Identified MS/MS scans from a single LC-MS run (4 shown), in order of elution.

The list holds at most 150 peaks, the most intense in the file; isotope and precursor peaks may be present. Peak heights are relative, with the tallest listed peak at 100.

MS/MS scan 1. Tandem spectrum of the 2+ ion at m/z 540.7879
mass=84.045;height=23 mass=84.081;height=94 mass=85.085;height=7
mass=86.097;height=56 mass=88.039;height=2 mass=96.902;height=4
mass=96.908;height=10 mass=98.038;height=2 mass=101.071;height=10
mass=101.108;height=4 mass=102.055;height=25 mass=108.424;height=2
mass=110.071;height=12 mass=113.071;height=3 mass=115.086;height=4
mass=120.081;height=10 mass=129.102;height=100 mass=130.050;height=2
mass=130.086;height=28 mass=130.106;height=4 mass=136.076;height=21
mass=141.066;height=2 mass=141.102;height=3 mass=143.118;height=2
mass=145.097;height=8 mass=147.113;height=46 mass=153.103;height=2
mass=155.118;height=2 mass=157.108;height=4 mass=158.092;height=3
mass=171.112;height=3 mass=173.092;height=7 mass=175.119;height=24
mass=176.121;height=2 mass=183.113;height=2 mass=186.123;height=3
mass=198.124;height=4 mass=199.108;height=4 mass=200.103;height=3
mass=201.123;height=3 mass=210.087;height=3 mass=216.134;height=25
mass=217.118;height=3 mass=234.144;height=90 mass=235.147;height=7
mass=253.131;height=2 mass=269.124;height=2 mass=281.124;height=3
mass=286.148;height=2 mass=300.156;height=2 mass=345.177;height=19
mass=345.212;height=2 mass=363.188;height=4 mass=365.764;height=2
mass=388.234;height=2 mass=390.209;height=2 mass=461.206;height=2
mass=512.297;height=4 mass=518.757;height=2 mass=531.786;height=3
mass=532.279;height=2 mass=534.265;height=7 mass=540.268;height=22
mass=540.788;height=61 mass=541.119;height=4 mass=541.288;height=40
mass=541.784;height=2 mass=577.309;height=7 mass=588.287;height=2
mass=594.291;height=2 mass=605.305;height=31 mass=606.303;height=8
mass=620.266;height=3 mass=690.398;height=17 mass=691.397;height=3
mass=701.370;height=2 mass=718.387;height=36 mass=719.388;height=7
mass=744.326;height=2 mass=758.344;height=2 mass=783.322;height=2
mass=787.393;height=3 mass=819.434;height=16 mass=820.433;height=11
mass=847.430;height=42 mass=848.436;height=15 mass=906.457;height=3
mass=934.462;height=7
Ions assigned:
  147.113 y1 +K
  234.144 y2 +S
  363.188 y3 +E
  286.148 b2 +RE
  534.265 b4 +FT
  605.305 b5 +A
  718.387 b6 +L
  847.430 b7 +E
  934.462 b8 +S
  129.102 y1-H2O
  130.086 y1-NH3
  216.134 y2-H2O
  217.118 y2-NH3
  345.177 y3-H2O
  906.457 y8-H2O
  269.124 b2-NH3
  577.309 a5
  819.434 a7
  531.786 p-H2O(2+)
  532.279 p-NH3(2+)
  540.788 p(2+)
  145.097 TA-CO internal
  173.092 TA internal
  84.045 immonium E-H2O
  84.081 immonium K-NH3
  86.097 immonium L/I
  101.108 immonium K
  102.055 immonium E
  120.081 immonium F
  85.085 immonium K-NH3 M+1
  130.106 y1-H2O M+1
  235.147 y2 M+1
  541.288 p(2+) M+1
  606.303 b5 M+1
  719.388 b6 M+1
  820.433 a7 M+1
  848.436 b7 M+1
Match: REFTALESK
Chance of being right: 99%
Mods: none
Calculated monoisotopic mass: 1079.5611 Da
Stretches of unproven order: R1-E2, F3-T4

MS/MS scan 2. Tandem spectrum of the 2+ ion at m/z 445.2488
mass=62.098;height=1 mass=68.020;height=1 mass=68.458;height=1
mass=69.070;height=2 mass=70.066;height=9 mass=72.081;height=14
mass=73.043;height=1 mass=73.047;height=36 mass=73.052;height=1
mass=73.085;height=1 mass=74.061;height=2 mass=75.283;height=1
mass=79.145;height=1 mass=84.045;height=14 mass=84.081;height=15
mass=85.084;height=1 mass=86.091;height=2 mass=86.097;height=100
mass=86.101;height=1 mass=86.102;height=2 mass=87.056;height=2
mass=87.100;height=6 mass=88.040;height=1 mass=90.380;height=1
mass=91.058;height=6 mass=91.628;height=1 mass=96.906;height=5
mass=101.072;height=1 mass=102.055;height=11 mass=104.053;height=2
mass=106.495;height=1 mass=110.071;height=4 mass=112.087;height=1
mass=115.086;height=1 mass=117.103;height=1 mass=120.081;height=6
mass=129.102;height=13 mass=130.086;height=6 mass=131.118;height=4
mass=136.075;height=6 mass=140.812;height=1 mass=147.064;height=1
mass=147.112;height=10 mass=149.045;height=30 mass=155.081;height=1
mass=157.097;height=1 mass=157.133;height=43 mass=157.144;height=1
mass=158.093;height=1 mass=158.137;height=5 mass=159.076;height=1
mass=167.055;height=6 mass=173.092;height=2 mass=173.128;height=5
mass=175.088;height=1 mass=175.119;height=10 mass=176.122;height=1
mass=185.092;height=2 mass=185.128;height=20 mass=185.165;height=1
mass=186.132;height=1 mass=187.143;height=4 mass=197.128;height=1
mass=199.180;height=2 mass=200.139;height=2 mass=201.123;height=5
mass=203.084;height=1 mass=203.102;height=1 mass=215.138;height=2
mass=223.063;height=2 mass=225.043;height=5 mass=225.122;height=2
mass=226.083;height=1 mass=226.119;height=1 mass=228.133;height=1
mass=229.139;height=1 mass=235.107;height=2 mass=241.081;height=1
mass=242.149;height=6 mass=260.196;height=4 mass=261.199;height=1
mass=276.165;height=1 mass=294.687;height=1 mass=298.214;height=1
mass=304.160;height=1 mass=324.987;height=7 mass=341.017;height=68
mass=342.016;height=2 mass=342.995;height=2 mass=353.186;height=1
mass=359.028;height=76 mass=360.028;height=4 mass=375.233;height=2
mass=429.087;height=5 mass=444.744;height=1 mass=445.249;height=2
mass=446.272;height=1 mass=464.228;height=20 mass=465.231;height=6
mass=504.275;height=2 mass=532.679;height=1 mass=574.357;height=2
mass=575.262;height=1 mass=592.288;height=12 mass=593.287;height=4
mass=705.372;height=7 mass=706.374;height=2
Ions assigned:
  175.119 y1 +R
  276.165 y2 +T
  464.228 y4 +GM
  592.288 y5 +Q
  705.372 y6 +I
  353.186 y6(2+)
  185.128 b2 +AI
  298.214 b3 +I
  158.093 y1-NH3
  575.262 y5-NH3
  157.133 a2
  445.249 p(2+)
  74.061 immonium T
  84.045 immonium Q-NH3
  86.097 immonium L/I
  101.072 immonium Q
  104.053 immonium M
  112.087 immonium R-NH3
  158.137 a2 M+1
  176.122 y1 M+1
  186.132 b2 M+1
  465.231 y4 M+1
  593.287 y5 M+1
  706.374 y6 M+1
Match: AIIQGMTR
Chance of being right: 95%
Mods: none
Calculated monoisotopic mass: 888.4851 Da
Stretches of unproven order: A1-I2, G5-M6

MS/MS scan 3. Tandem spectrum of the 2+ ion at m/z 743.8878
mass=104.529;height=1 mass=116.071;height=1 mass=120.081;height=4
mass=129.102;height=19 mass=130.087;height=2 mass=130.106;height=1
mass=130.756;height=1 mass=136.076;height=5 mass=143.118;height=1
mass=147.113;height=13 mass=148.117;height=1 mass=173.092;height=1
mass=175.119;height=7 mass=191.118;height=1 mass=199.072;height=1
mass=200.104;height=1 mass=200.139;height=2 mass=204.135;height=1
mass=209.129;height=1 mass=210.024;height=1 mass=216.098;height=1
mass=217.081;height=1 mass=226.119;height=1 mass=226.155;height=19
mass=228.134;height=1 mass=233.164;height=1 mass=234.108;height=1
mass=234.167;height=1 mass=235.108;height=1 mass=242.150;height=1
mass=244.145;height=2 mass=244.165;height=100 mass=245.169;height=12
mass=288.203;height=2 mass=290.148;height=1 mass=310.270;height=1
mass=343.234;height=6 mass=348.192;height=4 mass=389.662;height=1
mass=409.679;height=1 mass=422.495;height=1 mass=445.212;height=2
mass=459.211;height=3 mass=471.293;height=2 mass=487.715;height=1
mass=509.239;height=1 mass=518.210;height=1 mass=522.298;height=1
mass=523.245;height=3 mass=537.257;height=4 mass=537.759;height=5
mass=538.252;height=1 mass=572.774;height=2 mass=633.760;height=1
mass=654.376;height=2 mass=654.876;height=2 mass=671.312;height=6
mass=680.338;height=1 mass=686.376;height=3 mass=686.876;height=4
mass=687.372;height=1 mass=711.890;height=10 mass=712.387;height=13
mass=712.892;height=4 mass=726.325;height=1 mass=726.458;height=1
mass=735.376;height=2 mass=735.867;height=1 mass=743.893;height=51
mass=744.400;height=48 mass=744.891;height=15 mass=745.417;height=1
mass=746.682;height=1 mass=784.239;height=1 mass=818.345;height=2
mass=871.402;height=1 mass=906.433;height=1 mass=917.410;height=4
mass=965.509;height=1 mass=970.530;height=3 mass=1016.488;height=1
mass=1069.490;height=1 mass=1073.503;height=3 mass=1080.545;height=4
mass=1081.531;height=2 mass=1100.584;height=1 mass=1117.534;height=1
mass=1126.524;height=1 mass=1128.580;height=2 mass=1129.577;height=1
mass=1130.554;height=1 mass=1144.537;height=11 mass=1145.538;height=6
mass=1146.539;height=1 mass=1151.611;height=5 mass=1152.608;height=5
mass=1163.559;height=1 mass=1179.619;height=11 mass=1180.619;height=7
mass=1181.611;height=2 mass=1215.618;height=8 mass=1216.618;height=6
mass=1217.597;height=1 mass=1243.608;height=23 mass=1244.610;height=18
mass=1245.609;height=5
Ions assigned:
  147.113 y1 +K
  244.165 y2 +P
  343.234 y3 +V
  471.293 y5 +GA
  686.376 y13(2+)
  671.312 b6
  818.345 b7 +M[+15.9949]
  409.679 b7(2+)
  917.410 b8 +V
  459.211 b8(2+)
  1016.488 b9 +V
  1073.503 b10 +G
  537.257 b10(2+)
  1144.537 b11 +A
  572.774 b11(2+)
  1243.608 b12 +V
  129.102 y1-H2O
  130.087 y1-NH3
  226.155 y2-H2O
  654.376 y13-CH4SO(2+)
  1080.545 b11-CH4SO
  1126.524 b11-H2O
  1179.619 b12-CH4SO
  1215.618 a12
  711.890 p-CH4SO(2+)
  735.376 p-NH3(2+)
  228.134 VGA internal
  130.106 y1-H2O M+1
  148.117 y1 M+1
  245.169 y2 M+1
  537.759 b10(2+) M+1
  654.876 y13-CH4SO(2+) M+1
  686.876 y13(2+) M+1
  687.372 y13(2+) M+2
  712.387 p-CH4SO(2+) M+1
  712.892 p-CH4SO(2+) M+2
  1145.538 b11 M+1
  1146.539 b11 M+2
  1180.619 b12-CH4SO M+1
  1181.611 b12-CH4SO M+2
  1216.618 a12 M+1
  1244.610 b12 M+1
  1245.609 b12 M+2
Match: DGQRVDM[+15.9949]VVGAVPK
Chance of being right: 99%
Mods: oxidation on M7
Calculated monoisotopic mass: 1485.7610 Da
Stretches of unproven order: G2-D6

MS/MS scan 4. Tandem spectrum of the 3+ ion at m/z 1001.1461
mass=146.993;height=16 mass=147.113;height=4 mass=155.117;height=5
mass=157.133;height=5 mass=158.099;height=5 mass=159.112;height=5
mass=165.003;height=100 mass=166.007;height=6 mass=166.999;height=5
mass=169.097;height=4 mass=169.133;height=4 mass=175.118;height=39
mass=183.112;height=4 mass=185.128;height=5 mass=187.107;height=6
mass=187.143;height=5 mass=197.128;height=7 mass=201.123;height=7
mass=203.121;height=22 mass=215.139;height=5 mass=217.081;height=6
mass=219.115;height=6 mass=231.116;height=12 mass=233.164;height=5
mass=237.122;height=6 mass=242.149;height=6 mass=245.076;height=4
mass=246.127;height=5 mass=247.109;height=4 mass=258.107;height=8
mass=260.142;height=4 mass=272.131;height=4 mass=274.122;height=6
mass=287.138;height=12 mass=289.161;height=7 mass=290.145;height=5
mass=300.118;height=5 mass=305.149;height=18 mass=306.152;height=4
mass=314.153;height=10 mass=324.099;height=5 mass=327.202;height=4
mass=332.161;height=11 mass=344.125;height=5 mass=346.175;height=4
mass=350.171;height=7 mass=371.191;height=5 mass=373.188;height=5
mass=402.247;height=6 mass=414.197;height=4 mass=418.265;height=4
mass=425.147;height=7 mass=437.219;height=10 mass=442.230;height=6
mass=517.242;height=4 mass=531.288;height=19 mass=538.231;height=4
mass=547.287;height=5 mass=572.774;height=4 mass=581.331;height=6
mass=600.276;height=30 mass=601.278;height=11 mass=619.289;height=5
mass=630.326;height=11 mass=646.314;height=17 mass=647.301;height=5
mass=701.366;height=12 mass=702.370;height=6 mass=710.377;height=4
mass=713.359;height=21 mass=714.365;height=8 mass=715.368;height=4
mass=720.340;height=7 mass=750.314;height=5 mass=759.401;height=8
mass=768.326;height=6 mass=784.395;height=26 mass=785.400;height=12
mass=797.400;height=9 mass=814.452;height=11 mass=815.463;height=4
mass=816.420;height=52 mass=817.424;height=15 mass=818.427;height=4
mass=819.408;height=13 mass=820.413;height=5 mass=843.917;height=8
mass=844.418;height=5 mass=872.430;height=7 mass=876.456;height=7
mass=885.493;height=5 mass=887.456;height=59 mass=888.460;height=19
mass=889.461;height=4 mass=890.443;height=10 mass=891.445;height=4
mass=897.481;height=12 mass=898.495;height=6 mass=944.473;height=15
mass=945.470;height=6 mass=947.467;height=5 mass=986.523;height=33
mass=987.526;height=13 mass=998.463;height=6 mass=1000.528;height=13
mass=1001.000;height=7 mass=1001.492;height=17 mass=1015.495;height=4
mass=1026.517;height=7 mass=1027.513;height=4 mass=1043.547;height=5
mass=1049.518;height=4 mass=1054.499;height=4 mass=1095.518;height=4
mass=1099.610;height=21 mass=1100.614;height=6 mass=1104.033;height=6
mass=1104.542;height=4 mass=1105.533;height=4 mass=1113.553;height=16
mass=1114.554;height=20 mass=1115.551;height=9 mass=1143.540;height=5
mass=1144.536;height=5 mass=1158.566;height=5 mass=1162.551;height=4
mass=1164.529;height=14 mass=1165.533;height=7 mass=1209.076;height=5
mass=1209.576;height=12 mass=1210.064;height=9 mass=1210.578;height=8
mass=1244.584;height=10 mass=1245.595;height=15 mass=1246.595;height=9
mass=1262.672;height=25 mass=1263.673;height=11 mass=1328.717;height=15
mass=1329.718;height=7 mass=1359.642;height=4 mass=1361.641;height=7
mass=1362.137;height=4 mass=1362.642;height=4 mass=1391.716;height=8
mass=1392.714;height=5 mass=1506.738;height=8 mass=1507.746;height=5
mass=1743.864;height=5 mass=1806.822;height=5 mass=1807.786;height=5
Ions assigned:
  147.113 y1 +K
  418.265 y4 +GTI
  581.331 y5 +Y
  710.377 y6 +E
  797.400 y7 +S
  944.473 y8 +F
  1043.547 y9 +V
  1158.566 y10 +D
  1245.595 y11 +S
  187.107 b2 +SV
  350.171 b3 +Y
  201.123 y4-NH3(2+)
  1026.517 y9-NH3
  169.097 b2-H2O
  332.161 b3-H2O
  159.112 a2
  945.470 y8 M+1
  1027.513 y9-NH3 M+1
  1246.595 y11 M+1
Match: SVYVGNLSYEVTSEDLSDVFSEYGTIK
Chance of being right: 90%
Mods: none
Calculated monoisotopic mass: 3000.4128 Da
Stretches of unproven order: S1-V2, V4-L16, G24-I26

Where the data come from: Sample conditions: organism: cyanobacterial consortium (Candidatus Phormidium alkaliphilum with heterotrophic bacteria); material: cell pellet; treatment: 13C-bicarbonate (2% 13C); setting: stirred photobioreactor, 16:8 h light:dark. The digesting enzyme was trypsin. Spectra from Q Exactive, fragmentation method HCD.